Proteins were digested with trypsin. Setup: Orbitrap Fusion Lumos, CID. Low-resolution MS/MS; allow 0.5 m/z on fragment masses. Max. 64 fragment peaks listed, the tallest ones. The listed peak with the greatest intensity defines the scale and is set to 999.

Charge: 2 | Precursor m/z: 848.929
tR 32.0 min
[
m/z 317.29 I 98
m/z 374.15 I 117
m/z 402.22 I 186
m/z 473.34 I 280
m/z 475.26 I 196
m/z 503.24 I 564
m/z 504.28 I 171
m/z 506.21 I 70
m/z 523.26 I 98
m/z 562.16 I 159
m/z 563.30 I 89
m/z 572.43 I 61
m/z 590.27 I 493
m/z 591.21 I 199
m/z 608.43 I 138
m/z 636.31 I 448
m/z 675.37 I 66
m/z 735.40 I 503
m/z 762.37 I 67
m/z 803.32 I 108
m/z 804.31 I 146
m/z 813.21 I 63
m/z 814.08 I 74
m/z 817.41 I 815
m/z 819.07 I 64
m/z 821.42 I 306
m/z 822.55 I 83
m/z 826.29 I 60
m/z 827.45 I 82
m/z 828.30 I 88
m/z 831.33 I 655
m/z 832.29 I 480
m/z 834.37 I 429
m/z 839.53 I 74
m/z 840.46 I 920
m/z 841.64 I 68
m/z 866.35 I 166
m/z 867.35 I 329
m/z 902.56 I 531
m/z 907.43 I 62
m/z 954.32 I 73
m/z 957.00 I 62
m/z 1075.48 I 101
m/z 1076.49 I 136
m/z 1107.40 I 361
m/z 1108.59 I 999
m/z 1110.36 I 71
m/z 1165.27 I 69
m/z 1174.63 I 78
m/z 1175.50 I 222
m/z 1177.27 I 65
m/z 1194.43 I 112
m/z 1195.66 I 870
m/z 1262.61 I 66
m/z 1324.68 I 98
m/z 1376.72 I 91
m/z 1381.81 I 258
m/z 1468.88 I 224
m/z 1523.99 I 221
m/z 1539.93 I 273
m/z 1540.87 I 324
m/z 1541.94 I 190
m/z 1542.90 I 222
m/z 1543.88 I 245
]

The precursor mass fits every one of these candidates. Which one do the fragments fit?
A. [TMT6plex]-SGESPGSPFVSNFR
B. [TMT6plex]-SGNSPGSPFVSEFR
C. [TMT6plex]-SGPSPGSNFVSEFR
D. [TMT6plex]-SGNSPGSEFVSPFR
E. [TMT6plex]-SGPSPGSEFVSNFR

Best fit: A
Count of matched b and y ions: 12 for A, 3 for B, 2 for C, 4 for D and 5 for E.

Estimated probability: 99%
Fragment annotation: b1+ (317.29), b2+ (374.15), a3+ (475.26), b3+ (503.24), b3+ isotope (504.28), y4-NH3+ (506.21), y4+ (523.26), a4+ (562.16), b4-H2O+ (572.43), b4+ (590.27), b4+ isotope (591.21), a7+ (803.32), b7-H2O+ (813.21), b7+ (831.33), y7+ (866.35), b9+ (1075.48), y10+ (1107.40), b10+ (1174.63), y11+ (1194.43)